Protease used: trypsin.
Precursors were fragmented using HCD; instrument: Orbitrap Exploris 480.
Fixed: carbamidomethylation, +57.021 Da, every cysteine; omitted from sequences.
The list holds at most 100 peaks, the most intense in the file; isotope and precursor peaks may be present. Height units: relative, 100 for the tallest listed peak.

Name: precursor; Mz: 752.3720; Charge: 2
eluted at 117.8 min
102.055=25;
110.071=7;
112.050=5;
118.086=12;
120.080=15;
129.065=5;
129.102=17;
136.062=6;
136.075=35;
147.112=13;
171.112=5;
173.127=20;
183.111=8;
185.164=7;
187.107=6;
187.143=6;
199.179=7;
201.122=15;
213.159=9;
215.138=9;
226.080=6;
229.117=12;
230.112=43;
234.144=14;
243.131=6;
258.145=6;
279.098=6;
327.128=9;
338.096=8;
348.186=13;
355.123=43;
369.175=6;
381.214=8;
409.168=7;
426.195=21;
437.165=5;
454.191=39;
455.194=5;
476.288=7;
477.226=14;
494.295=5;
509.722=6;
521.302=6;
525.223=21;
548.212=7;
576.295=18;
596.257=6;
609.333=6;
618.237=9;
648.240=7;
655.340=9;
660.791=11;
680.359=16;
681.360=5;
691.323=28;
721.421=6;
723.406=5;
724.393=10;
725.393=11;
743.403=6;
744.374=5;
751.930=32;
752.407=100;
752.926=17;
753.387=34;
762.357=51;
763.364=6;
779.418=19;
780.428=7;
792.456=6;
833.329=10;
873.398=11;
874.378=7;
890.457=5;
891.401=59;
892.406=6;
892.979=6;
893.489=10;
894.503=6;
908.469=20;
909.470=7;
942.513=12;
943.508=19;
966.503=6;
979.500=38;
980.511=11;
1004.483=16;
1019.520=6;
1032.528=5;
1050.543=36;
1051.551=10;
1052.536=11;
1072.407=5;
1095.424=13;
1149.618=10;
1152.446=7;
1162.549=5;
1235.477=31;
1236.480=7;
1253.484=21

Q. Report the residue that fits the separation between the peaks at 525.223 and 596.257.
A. The spacing comes out at 71.034. That corresponds to alanine (A), residue mass 71.037.

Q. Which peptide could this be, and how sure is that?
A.
* [Gln->pyro-Glu]-QNEVAAEVADLFSK: high

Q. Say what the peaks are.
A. 102.055 is imm. E, 120.080 is imm. F, 129.102 is y1-H2O, 147.112 is y1, 226.080 is b2, 234.144 is y2, 327.128 is a3, 338.096 is b3-NH3, 355.123 is b3, 381.214 is y3, 426.195 is a4, 437.165 is b4-NH3, 454.191 is b4, 455.194 is b4 isotope, 476.288 is y4-H2O, 494.295 is y4, 525.223 is b5, 596.257 is b6, 609.333 is y5, 680.359 is y6, 681.360 is y6 isotope, 779.418 is y7, 780.428 is y7 isotope, 890.457 is y8-H2O, 908.469 is y8, 909.470 is y8 isotope, 979.500 is y9, 980.511 is y9 isotope, 1032.528 is y10-H2O, 1050.543 is y10, 1051.551 is y10 isotope, 1149.618 is y11
Looks chimeric with: YDTMHGQFDGTIEADVENSK, charge 3, m/z 753.00; its peaks: 279.098 is b2, 348.186 is y3, 477.226 is y4, 576.295 is y5, 648.240 is b5, 691.323 is y6, 762.357 is y7, 891.401 is y8, 1004.483 is y9, 1162.549 is y11, 1253.484 is b11